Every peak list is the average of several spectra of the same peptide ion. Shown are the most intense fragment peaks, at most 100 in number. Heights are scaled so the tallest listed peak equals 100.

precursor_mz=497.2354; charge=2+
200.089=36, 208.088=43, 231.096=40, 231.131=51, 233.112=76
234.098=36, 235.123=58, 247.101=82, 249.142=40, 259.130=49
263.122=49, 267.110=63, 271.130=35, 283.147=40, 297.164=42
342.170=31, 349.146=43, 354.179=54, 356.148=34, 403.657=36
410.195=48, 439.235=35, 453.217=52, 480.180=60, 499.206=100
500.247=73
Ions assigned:
m/z 231.096: y2
m/z 267.110: b2
Matches:
1) HQ(deam)ASAAPVPD (0.60)

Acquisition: Biological source: Zea mays. Acquired with CID fragmentation.